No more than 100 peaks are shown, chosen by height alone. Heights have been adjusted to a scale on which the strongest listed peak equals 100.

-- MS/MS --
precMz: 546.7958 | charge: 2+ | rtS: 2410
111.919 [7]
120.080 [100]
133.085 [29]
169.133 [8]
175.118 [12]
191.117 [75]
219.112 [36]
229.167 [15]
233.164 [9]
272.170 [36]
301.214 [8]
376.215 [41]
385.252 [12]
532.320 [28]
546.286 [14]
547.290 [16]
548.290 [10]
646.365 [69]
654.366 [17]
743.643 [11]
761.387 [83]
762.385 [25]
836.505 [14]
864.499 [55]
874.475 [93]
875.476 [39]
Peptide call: AFLDNFLPR (0.99)
Calculated mass: 1091.5764 Da
Mass error: +0.6 ppm
Matched intensity: 71%
Bonds covered: 7 of 8
Protein match: Acyl protein synthase/acyl-CoA reductase RfbN (VC_0251, Q9KV99)
Location: 481-489
Taxon: Vibrio cholerae
Precursor neutral mass: 1091.577 Da
Stretches of unproven order: A1-F2
Marked peaks: imm F at 120.080, y7 at 874.475, y6 at 761.387, a2 at 191.117, y5 at 646.365, y7 M+1 at 875.476, b2 at 219.112, y2 at 272.170, y4 at 532.320, y6 M+1 at 762.385, y1 at 175.118, y3 at 385.252

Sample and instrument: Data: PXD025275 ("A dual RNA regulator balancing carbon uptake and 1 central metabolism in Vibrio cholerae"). The specimen is from Vibrio cholerae O1 biovar El Tor str. N16961. Anti-FLAG co-immunoprecipitation from mid-log LB cultures; SP3 cleanup, reduction, alkylation, trypsin digestion; nanoLC on Acclaim PepMap C18 (50 cm) coupled to Q Exactive Plus; Proteome Discoverer SequestHT search. Sample conditions: material: cell lysate immunoprecipitate; genotype: wild type with SPA-tagged vcdP over-expression plasmid; treatment: anti-FLAG pull-down; medium: LB; time: mid-log phase. Proteolysis: trypsin. Instrument used: Q Exactive Plus. Fragmentation used: HCD.